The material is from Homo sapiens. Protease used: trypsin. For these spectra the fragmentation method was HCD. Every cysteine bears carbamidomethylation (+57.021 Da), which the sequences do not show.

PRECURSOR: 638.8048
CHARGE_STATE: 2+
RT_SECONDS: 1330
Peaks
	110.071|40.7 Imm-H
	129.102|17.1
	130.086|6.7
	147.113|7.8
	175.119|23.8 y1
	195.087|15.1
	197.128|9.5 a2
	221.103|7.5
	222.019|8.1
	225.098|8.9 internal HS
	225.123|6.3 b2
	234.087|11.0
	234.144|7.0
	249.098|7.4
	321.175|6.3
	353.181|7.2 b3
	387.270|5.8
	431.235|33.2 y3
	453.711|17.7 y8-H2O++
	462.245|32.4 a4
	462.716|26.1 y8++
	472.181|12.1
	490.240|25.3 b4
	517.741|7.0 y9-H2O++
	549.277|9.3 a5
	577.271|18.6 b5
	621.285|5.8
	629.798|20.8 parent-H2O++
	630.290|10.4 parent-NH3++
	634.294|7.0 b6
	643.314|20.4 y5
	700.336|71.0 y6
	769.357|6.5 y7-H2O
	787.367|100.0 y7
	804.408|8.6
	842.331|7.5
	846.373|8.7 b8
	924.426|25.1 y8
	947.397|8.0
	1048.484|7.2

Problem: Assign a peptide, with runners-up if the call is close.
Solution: (pyro)-QLQHSGPDQQR
Confidence: 99%

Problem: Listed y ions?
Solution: y1, y3, y5, y6, y7 and y8.

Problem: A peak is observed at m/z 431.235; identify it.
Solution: The peak at m/z 431.235 comes from y3, that is, the last 3 residues (QQR), charge 1+.

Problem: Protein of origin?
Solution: Tyrosine-protein kinase JAK3 (JAK3, P52333), residues 856 to 866.